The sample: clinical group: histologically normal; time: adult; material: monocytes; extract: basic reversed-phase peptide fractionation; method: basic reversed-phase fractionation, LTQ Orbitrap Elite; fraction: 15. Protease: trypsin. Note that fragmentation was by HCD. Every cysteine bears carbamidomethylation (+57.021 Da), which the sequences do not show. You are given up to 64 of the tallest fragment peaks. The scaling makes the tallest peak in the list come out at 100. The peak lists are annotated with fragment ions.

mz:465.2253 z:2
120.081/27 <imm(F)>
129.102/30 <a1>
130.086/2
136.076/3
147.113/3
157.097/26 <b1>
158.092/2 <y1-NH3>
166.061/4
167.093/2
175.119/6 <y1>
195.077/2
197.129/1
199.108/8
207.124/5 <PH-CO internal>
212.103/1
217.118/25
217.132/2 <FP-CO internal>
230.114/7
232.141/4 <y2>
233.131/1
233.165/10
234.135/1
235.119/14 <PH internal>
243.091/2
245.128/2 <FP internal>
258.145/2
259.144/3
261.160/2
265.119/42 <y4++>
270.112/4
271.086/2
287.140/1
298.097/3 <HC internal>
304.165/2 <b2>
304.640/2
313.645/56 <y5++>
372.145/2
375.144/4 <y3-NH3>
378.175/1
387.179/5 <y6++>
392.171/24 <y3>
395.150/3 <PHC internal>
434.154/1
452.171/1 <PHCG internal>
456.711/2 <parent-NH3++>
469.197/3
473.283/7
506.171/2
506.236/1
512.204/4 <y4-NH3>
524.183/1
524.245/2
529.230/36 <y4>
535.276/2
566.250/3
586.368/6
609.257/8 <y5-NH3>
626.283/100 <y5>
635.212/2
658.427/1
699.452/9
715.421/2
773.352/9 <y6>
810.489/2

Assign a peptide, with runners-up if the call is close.
[Carbamyl]-LFPHCGR
Probability correct: 95%

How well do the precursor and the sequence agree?
m/z (calc) = 465.2242; error = +2.5 ppm.

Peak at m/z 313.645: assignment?
m/z 313.645 is due to y5++, that is, the last 5 residues (PHCGR), charge 2+.

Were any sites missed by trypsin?
No.